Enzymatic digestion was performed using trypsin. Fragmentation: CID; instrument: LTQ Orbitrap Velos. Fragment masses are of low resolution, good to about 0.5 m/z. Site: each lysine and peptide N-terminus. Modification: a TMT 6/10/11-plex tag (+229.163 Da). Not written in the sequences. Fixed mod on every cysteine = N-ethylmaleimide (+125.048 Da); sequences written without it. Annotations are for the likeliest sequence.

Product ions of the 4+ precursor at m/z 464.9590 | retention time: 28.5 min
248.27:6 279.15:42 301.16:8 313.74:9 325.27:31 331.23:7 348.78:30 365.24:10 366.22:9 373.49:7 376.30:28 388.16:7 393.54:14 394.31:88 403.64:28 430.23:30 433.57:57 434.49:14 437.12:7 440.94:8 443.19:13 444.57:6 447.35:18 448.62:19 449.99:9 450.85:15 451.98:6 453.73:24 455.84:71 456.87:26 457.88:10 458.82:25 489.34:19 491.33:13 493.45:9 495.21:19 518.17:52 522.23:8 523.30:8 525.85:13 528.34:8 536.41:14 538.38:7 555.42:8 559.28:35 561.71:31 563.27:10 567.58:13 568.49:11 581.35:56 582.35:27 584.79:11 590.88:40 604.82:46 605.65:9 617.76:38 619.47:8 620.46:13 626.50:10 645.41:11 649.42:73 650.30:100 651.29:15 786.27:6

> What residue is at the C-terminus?
Arginine, written R.

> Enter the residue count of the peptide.
It has 11 residues.

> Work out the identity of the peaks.
y4^2 (325.27), b1 (331.23), b4^2 (348.78), y5^2 (393.54), b2 (430.23), y8^3 (433.57), y3 (518.17), b6^2 (536.41), b3 (559.28), b10^3 (561.71), y7^2 (581.35), b7^2 (604.82), y4 or y8^2 (649.42), y5 (786.27)

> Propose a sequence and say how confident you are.
TVEHCFHMCDR (99%)

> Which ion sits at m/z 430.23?
The signal at m/z 430.23 is annotated b2: the first 2 residues (TV), charge 1+.

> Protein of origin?
Monocyte to macrophage differentiation factor (Mmd, Q9CQY7), residues 91 to 101; number of other genes with the same peptide: 1.

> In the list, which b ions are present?
b1, b2, b3, b4, b6, b7 and b10.